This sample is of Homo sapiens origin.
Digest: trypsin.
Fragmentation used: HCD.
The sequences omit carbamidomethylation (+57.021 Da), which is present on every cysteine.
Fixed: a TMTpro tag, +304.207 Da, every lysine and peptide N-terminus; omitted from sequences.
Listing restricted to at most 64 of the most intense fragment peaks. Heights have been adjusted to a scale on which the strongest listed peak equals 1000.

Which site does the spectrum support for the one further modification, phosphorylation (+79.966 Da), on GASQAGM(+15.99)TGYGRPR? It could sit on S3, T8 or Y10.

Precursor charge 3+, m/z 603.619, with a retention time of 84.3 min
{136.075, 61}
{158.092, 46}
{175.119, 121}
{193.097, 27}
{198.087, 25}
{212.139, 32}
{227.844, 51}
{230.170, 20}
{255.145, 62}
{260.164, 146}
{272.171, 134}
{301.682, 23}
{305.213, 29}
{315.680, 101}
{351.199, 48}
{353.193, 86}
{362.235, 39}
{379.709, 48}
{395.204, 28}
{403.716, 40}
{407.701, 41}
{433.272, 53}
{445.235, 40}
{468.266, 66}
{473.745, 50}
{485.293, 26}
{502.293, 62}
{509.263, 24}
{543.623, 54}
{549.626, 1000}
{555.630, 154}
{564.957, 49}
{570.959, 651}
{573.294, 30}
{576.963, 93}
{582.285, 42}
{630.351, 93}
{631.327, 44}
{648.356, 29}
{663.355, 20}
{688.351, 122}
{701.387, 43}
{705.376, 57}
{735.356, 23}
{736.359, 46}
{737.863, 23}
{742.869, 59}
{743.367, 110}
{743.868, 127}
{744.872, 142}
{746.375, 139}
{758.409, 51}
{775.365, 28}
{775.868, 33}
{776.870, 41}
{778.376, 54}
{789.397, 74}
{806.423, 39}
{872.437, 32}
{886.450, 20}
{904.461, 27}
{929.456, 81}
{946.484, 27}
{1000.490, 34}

A fit to y7^2 at 403.716 and y7 at 806.423 is obtained with S3 and not with T8. On the basis of y6^2 at 353.193, y7^2 at 403.716 and y6 at 705.376, the site that fits is S3, not Y10. The modification resides on S3; written in full, GAS(+79.97)QAGM(+15.99)TGYGRPR.

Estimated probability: 0.99
Matched peaks: 570.959: parent-H3PO4^3 | 272.171: y2 | 688.351: y6-NH3 | 175.119: y1 | 630.351: b4-H3PO4 | 353.193: y6^2 | 789.397: y7-NH3 | 468.266: y4-NH3 | 255.145: y2-NH3 | 502.293: b3-H3PO4 | 136.075: Y immonium | 705.376: y6 | 433.272: b2 | 758.409: b6-H3PO4 | 158.092: y1-NH3 | 631.327: y5-NH3 | 701.387: b5-H3PO4 | 582.285: parent-CH4SO^3 | 403.716: y7^2 | 362.235: b1 | 806.423: y7 | 648.356: y5 | 305.213: intact tag | 395.204: y7-NH3^2 | 946.484: y9-CH4SO | 485.293: y4